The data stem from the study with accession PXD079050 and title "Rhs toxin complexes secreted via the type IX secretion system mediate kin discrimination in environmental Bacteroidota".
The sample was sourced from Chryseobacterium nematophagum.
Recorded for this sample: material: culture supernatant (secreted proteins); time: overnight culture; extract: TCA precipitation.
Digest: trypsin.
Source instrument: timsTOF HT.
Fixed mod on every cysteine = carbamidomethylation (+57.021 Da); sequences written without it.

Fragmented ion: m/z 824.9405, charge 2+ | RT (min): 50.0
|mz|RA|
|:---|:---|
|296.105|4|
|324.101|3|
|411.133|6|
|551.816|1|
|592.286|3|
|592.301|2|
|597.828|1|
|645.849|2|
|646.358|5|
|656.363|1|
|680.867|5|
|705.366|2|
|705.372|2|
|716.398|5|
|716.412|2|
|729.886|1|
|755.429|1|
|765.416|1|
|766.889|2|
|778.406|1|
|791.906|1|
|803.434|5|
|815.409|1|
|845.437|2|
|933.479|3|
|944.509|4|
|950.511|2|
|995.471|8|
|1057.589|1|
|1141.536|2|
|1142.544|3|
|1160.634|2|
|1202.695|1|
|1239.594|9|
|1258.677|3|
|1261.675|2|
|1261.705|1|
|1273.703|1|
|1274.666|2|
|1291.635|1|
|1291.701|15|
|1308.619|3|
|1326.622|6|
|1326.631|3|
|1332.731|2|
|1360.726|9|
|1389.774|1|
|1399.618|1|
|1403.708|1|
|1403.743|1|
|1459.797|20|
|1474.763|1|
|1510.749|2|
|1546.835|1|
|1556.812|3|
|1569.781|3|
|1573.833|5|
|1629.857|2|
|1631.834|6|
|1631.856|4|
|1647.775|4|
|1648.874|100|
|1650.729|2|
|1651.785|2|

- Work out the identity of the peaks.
  y_7 716.40; y_8 +E 845.44; y_9 +V 944.51; y_10 +L 1057.59; y_11^2 +H 597.83; y_12 +P 1291.70; y_12^2 646.36; b_5 592.29; b_6 +L 705.37; b_8 +VE 933.48; b_10 +KV 1160.63; b_12 +EA 1360.73; b_12^2 680.87; b_13 +V 1459.80; b_14 +N 1573.83; y_12-H2O 1273.70; y_12-NH3 1274.67; b_14-NH3 1556.81; a_12 1332.73; parent 1648.87

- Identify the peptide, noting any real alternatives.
  1) [-17.0265]-QFVPHLVEKVEAVNG, probability 99%

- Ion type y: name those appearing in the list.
  y7, y8, y9, y10, y11 and y12.

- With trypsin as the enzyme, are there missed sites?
  Yes, 1; the enzyme did not cut after K9.